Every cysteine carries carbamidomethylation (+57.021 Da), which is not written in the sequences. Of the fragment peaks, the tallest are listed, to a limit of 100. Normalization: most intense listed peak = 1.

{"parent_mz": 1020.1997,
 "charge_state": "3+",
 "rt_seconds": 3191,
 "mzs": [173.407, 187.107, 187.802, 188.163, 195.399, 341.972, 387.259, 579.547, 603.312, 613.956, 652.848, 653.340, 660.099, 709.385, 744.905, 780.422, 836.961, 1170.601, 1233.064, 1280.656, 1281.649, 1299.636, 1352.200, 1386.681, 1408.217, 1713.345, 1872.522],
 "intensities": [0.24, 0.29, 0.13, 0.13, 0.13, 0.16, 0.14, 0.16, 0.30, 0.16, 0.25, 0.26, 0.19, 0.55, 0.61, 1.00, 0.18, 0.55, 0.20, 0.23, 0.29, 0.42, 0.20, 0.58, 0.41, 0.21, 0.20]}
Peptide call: SLEGAAHLFAHAVLAALSEGDDGVLDAALPK [0.90]
PTMs: none | Theoretical neutral mass: 3057.5771 Da | Error: +0.1 ppm | Precursor neutral mass: 3057.577 Da | Order not shown by the fragments: S1-A12, G20-D26, A27-L29, P30-K31
Peak labels: 603.312 [b12++]; 652.848 [b13++]; 709.385 [b14++]; 744.905 [b15++]; 780.422 [b16++]; 836.961 [b17++]; 1170.601 [y12+]; 1280.656 [b26++]; 1281.649 [y13-H2O+]; 1299.636 [y13+]; 1386.681 [y14+]; 1408.217 [b29++]

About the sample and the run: Sample source (organism): Ferrimicrobium acidiphilum DSM 19497. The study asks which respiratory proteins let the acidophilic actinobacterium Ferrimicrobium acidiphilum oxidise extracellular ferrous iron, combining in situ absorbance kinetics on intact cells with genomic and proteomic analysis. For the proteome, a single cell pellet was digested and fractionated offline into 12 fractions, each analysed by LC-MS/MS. Sample details: strain: DSM 19497; material: cells. Cleavage enzyme: trypsin. Acquisition details: instrument Orbitrap Fusion, fragmentation HCD.